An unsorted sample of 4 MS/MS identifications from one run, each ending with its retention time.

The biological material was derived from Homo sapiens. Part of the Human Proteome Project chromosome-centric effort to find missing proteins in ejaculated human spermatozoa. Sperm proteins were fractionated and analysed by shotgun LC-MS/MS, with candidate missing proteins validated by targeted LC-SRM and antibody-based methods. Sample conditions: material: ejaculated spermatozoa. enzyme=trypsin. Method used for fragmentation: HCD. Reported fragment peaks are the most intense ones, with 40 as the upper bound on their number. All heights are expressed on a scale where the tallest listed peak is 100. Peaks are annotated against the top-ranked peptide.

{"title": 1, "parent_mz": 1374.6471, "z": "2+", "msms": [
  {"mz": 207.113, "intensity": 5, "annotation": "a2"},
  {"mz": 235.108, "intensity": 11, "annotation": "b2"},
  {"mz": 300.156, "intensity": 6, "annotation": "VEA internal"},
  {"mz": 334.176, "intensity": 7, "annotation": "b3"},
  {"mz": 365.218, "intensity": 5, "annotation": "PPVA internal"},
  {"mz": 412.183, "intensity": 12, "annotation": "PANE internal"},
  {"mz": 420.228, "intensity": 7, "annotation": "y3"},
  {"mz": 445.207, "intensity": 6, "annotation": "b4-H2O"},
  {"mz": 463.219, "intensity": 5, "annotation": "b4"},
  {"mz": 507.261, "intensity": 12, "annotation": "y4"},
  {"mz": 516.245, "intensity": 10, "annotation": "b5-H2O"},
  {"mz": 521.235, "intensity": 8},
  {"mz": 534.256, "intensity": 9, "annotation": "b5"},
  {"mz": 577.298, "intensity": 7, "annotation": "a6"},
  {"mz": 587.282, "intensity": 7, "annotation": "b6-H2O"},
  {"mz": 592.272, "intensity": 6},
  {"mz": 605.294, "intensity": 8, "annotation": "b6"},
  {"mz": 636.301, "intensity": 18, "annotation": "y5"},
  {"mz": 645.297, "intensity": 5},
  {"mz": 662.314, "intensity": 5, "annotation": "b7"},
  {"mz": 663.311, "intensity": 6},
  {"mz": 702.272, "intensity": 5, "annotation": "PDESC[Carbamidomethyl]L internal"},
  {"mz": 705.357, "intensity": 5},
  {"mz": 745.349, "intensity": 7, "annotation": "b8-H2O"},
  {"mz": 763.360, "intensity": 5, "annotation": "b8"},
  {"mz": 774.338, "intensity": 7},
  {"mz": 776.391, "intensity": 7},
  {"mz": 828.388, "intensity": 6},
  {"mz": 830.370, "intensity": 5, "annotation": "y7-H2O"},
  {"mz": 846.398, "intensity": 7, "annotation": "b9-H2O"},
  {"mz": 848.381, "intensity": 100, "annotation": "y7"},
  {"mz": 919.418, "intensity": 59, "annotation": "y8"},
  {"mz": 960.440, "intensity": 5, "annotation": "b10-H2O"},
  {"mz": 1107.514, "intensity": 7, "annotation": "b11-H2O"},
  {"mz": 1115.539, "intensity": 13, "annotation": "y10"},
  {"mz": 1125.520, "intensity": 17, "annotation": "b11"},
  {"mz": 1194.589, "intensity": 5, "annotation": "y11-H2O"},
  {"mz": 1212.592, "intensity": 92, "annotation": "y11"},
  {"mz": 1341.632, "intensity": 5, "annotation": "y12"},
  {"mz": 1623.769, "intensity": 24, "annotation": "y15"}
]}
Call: SFVEAAGTTNFPANEPPVAPDESC[Carbamidomethyl]LK
Confidence: secure
Other possibilities: none
Retention time: 302.5 min

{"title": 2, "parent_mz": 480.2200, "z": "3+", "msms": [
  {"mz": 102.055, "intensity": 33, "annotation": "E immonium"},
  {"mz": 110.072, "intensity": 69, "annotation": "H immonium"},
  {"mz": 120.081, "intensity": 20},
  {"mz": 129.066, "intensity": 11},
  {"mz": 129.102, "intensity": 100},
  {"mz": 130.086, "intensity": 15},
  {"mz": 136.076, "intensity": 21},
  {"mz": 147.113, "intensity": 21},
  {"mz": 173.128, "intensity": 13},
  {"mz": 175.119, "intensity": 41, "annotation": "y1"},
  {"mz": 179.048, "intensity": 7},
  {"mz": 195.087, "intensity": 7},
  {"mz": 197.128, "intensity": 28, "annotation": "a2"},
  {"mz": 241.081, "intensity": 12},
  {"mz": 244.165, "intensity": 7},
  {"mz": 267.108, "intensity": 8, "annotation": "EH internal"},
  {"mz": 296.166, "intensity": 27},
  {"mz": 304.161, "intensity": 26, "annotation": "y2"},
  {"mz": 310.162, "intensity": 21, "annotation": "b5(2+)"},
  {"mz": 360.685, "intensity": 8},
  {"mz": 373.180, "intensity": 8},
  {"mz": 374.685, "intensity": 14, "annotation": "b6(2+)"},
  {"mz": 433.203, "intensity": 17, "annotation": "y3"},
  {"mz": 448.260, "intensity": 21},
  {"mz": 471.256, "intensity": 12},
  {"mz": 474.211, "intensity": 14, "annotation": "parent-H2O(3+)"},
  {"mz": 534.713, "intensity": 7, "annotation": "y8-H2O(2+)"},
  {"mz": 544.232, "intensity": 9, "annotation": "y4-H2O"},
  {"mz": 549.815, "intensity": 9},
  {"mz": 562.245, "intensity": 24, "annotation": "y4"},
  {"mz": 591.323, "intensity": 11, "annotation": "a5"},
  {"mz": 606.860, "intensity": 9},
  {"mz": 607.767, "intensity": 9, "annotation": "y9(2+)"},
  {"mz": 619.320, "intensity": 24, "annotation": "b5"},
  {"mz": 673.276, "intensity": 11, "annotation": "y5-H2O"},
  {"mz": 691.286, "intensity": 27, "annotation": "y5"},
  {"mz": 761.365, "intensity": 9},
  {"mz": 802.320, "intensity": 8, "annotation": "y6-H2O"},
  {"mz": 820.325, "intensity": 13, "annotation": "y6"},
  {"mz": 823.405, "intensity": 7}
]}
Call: [Gln->pyro-Glu]-QIKEHEEEEER
Confidence: secure
Other possibilities: none
Retention time: 58.0 min

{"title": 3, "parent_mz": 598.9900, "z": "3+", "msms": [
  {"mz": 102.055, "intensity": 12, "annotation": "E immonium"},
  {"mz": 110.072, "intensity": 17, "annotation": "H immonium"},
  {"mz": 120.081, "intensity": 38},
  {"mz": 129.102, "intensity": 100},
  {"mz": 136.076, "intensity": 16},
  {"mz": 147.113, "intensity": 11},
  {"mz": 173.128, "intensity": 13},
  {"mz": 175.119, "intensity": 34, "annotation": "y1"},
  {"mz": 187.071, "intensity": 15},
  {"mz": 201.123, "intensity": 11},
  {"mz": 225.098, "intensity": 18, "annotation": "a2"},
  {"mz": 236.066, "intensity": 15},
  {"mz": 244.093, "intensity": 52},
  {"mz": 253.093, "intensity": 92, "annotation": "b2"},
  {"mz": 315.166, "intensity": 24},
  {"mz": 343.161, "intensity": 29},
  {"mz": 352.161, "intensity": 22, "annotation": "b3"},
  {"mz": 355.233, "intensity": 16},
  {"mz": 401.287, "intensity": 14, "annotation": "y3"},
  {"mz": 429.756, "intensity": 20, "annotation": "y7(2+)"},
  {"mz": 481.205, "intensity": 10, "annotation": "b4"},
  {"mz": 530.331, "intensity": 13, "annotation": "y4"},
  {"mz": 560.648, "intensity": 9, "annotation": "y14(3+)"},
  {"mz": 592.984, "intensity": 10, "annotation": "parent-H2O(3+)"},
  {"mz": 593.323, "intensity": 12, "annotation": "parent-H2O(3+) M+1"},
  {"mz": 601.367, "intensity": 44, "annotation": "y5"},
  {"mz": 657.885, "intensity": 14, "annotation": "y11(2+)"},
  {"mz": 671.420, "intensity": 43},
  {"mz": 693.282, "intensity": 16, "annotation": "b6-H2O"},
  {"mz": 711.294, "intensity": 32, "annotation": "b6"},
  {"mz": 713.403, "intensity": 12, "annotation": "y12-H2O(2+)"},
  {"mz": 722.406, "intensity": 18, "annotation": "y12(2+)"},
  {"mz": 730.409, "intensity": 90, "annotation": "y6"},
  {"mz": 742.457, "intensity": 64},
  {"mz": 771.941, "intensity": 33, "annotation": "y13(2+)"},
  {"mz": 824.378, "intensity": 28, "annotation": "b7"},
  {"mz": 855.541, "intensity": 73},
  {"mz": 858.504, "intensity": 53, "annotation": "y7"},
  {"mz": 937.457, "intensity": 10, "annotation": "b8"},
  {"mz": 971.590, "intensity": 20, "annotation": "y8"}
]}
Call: DHVETELLKEAELIR
Confidence: secure
Other possibilities: none
Retention time: 318.2 min

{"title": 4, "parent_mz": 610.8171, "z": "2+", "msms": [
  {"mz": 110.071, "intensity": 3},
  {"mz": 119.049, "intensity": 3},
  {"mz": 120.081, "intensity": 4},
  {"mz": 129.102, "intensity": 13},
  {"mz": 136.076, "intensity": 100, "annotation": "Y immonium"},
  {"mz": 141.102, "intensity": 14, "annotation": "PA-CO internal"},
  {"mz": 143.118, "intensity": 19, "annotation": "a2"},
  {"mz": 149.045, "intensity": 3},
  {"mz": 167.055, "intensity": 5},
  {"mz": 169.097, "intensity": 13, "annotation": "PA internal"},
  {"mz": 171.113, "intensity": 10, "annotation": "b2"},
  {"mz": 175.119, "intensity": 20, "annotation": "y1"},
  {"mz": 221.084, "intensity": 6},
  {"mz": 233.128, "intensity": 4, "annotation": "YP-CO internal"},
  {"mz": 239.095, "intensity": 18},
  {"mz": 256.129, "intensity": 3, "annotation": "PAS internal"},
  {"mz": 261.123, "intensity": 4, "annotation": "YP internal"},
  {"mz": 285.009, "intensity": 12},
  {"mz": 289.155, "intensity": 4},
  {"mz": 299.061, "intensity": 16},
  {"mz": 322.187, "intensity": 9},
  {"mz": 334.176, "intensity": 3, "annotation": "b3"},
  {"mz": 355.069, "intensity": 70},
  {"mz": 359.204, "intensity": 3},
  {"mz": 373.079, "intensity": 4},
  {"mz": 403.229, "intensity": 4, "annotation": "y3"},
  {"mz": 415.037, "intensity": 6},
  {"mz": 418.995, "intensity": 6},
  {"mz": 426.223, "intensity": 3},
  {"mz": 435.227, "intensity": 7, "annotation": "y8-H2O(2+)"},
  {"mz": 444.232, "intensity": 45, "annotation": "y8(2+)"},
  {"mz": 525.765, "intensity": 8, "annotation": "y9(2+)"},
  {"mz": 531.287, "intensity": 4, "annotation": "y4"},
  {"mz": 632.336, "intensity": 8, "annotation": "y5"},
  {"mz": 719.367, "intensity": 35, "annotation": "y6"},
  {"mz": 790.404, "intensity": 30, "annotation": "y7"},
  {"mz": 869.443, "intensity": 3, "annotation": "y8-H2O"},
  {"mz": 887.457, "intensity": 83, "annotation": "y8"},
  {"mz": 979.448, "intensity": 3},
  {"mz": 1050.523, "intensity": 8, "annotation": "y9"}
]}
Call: GIYPASTQLDR
Confidence: secure
Other possibilities: none
Retention time: 176.4 min